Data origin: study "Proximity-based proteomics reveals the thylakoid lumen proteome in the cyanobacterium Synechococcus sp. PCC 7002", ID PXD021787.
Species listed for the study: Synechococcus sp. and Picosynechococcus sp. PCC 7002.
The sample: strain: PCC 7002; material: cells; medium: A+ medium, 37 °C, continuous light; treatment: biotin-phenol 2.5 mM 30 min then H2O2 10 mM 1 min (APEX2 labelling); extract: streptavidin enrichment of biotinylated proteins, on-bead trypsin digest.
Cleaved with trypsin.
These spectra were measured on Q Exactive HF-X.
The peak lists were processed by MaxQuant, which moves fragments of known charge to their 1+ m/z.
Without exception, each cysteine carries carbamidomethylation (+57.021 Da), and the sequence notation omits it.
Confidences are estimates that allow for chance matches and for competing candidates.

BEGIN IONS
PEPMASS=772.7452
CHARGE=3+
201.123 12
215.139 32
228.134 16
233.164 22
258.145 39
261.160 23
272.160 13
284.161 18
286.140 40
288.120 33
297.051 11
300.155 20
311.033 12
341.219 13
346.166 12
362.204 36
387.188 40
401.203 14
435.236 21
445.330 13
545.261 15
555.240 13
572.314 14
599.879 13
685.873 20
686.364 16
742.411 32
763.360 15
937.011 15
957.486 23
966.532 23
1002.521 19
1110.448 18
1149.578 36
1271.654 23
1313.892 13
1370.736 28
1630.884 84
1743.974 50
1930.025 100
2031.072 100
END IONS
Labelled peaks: [(201.12, "internal TV"), (215.14, "internal IT"), (228.13, "internal VQ"), (233.16, "internal LF-CO"), (258.15, "a3"), (261.16, "internal LF"), (272.16, "internal GIT"), (286.14, "b3"), (288.12, "internal TGE"), (300.16, "internal GEL"), (341.22, "internal IVQ"), (362.20, "y3"), (387.19, "b4"), (401.20, "y7-H2O 2+"), (555.24, "b6-H2O"), (572.31, "y10 2+"), (685.87, "y12 2+"), (742.41, "y13 2+"), (937.01, "y16 2+"), (1271.65, "y11"), (1370.74, "y12"), (1630.88, "y14"), (1743.97, "y15"), (1930.03, "y17"), (2031.07, "y18")]
Likeliest peptide: DGITGELFIVQARPETVQSQK
Assignment confidence: 0.99
Modified residues: none | Elemental formula: C101H166N28O34 | Intensity explained: 75% | Neutral mass: 2315.214 Da | Residues the ladder does not order: D1-I3, A12-Q18, S19-K21